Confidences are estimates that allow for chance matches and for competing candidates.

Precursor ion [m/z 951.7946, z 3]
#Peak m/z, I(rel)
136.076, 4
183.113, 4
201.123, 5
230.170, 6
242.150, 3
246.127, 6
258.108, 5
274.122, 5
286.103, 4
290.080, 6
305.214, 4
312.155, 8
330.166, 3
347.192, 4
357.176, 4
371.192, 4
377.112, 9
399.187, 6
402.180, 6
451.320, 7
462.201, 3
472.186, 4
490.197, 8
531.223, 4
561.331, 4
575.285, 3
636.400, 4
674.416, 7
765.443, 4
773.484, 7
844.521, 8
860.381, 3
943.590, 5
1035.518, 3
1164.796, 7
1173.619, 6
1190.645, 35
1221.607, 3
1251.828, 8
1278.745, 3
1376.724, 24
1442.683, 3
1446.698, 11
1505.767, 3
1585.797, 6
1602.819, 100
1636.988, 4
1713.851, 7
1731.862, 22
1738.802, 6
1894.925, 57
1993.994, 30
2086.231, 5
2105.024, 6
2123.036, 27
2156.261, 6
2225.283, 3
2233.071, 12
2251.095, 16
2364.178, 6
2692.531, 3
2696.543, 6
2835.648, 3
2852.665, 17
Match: LSEC[Carbamidomethyl]LQEVYEPEWPGRDEANK[TMTpro] (prob. 0.99)
PTMs: carbamidomethylation on C4 and a TMTpro tag on K21
Mass error: +0.3 ppm
Matched intensity: 76%
Cleavages seen: 15 of 20
Precursor neutral mass: 2852.362 Da
Order not shown by the fragments: L1-S2, P14-D17, A19-N20
Interpreted peaks: immonium Y = 136.08, b2-H2O = 183.11, b2 = 201.12, int LQ = 242.15, int C[Carbamidomethyl]L-CO = 246.13, int QE = 258.11, int C[Carbamidomethyl]L = 274.12, int EC[Carbamidomethyl] = 290.08, intact tag = 305.21, b3-H2O = 312.16, b3 = 330.17, int QEV = 357.18, int LQE = 371.19, int SEC[Carbamidomethyl] = 377.11, int C[Carbamidomethyl]LQ = 402.18, y1 = 451.32, a4 = 462.20, b4-H2O = 472.19, b4 = 490.20, int EC[Carbamidomethyl]LQ = 531.22, y3 = 636.40, y4 = 765.44, b7 = 860.38, y8-NH3 = 1173.62, y8 = 1190.65, y9 = 1376.72, y10 = 1505.77, y11-NH3 = 1585.80, y11 = 1602.82, y12-H2O = 1713.85, y12 = 1731.86, y13 = 1894.93, y14 = 1993.99, y15-H2O = 2105.02, y15 = 2123.04, y16-H2O = 2233.07, y16 = 2251.10, y17 = 2364.18

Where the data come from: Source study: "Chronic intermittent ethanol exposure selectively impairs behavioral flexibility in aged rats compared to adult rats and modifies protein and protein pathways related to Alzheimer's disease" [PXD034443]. The analysed material came from Rattus norvegicus. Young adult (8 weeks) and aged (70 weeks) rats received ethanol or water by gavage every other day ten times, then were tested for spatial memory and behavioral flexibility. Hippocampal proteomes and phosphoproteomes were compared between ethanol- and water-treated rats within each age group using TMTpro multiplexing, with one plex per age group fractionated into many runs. The sample: material: hippocampus; time: young adult (8 weeks old at start); tmt mix: ethanol gavage and water gavage rats; fraction: 9. Enzyme: trypsin. Instrument: Q Exactive HF.